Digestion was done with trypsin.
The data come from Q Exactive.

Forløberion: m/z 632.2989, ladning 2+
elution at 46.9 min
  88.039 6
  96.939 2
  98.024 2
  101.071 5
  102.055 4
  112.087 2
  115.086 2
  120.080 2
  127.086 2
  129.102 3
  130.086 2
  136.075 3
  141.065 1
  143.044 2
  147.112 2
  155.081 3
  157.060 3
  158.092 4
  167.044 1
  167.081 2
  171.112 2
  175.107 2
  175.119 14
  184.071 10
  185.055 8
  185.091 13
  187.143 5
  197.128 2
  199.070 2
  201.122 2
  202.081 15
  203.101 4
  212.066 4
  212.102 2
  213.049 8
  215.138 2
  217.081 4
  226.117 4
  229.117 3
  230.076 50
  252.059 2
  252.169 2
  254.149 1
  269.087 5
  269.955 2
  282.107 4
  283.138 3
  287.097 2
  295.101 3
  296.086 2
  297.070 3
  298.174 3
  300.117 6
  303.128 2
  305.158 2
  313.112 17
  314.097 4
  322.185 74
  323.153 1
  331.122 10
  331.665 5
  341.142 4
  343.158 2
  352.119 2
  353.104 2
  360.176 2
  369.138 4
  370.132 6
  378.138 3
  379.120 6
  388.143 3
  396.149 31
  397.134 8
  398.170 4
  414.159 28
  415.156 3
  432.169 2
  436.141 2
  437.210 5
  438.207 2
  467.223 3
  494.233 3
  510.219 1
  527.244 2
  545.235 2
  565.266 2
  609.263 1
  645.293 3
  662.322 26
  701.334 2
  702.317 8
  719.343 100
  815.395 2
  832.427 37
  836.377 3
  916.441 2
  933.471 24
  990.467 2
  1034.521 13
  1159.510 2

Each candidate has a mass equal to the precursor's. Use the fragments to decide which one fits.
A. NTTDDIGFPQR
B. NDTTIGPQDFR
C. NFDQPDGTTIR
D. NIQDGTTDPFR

The answer is NDTTIGPQDFR, option B. Count the b and y ions that match: 3 for A, 14 for B, 1 for C and 2 for D.

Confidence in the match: 0.99
Fragment assignments: y6 = 719.343; y2 = 322.185; b2 = 230.076; y7 = 832.427; b4-H2O = 414.159; y5 = 662.322; y8 = 933.471; b3-H2O = 313.112; a2 = 202.081; y1 = 175.119; TT-H2O internal = 185.091; y9 = 1034.521; b3 = 331.122; b2-NH3 = 213.049; y6-NH3 = 702.317; immonium D = 88.039; y5(2+) = 331.665; y3 = 437.210; immonium Q = 101.071; TI-CO internal = 187.143; PQ internal = 226.117; DT internal = 217.081; TT internal = 203.101; y1-NH3 = 158.092; b2-H2O = 212.066; b3-NH3 = 314.097; PQD internal = 341.142; y5-NH3 = 645.293; GP internal = 155.081; GPQ internal = 283.138; GP-CO internal = 127.086; immonium F = 120.080; TI internal = 215.138; immonium R-NH3 = 112.087; y7-NH3 = 815.395; y4 = 565.266; y2-NH3 = 305.158; TI-H2O internal = 197.128; y6-H2O = 701.334; b4 = 432.169; b5-H2O = 527.244; TT-CO internal = 175.107; IG internal = 171.112; DT-H2O internal = 199.070; y6(2+) = 360.176; a3 = 303.128; y8-NH3 = 916.441; y5-NH3(2+) = 323.153